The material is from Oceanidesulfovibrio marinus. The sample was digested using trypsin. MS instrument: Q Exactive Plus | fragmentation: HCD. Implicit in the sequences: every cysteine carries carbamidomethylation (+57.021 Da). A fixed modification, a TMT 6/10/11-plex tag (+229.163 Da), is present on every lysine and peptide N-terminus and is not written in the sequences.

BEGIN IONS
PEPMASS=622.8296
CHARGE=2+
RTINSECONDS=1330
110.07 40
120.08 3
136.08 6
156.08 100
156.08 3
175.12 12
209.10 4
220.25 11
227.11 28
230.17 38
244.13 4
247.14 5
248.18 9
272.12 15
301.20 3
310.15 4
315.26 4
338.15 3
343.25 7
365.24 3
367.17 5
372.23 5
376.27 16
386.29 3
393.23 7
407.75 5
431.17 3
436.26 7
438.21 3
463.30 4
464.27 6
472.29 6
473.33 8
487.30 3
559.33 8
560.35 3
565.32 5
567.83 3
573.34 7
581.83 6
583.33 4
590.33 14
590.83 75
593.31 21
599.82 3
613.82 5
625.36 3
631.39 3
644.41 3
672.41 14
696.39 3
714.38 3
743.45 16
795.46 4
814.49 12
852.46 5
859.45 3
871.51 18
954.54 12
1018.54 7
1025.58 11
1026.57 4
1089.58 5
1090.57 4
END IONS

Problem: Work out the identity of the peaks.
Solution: 156.08 (y1 +H); 227.11 (y2 +A); 431.17 (y4 +GM(ox)); 343.25 (b1 +L); 472.29 (b2 +E); 573.34 (b3 +T); 672.41 (b4 +V); 743.45 (b5 +A); 814.49 (b6 +A); 871.51 (b7 +G); 1018.54 (b8 +M(ox)); 1089.58 (b9 +A); 209.10 (y2-H2O); 310.15 (y3-CH4SO); 367.17 (y4-CH4SO); 438.21 (y5-CH4SO); 954.54 (b8-CH4SO); 1025.58 (b9-CH4SO); 315.26 (a1); 644.41 (a4); 590.83 (precursor-CH4SO++); 613.82 (precursor-H2O++); 110.07 (H immonium); 230.17 (cleaved tag)

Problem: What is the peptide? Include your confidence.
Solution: LETVAAGM(ox)AH
Probability correct: 99%

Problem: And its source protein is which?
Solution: NADH-quinone oxidoreductase subunit F (DQK91_11055, A0A6P1ZG62), residues 376 to 385.

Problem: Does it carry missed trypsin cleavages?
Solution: No missed cleavages.

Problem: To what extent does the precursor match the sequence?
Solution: The mass error is +1.0 ppm, as the calculated m/z is 622.8290.